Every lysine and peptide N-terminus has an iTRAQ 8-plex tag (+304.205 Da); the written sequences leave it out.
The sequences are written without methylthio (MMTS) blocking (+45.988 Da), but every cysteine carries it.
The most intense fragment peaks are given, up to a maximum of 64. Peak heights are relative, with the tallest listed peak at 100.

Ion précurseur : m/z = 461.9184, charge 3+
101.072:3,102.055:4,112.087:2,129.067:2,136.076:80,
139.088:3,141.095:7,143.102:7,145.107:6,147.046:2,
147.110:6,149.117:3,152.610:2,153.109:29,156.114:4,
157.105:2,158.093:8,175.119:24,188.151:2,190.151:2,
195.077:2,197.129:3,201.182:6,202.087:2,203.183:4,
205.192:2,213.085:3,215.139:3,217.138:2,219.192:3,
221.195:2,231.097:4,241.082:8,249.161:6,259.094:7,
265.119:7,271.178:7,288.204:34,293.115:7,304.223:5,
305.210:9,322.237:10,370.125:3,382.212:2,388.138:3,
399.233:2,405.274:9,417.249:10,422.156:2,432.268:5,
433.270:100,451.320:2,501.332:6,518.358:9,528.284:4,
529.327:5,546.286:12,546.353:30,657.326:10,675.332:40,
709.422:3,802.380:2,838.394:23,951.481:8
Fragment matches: [(101.07, "Q immonium"), (102.06, "E immonium"), (112.09, "R-NH3 immonium"), (136.08, "Y immonium"), (158.09, "y1-NH3"), (175.12, "y1"), (231.10, "int. EE-CO"), (241.08, "int. EE-H2O"), (259.09, "int. EE"), (265.12, "int. YE-CO"), (271.18, "y2-NH3"), (288.20, "y2"), (293.12, "int. YE"), (370.13, "int. EEE-H2O"), (388.14, "int. EEE"), (399.23, "y3-H2O"), (405.27, "a1"), (417.25, "y3"), (422.16, "int. YEE"), (433.27, "b1"), (518.36, "a2"), (528.28, "y4-H2O"), (529.33, "b2-NH3"), (546.29, "y4"), (546.35, "b2"), (657.33, "y5-H2O"), (675.33, "y5"), (709.42, "b3"), (838.39, "y6"), (951.48, "y7")]
Putative peptide: QLYEEEIR
Est. probability: 0.99
PTMs: only the fixed ones
Chemical formula: C54[13C]7H98N15[15N]O20
Precursor mass error: -1.1 ppm
Backbone bonds with an ion: 7 of 7
Protein: Keratin, type II cytoskeletal 8 (KRT8, P05787)

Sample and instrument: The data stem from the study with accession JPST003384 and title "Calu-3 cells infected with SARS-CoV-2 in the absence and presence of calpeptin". Material from Homo sapiens was analysed. Recorded for this sample: strain: Calu-3; material: cells. The sample was digested using trypsin. Recorded on TripleTOF 5600.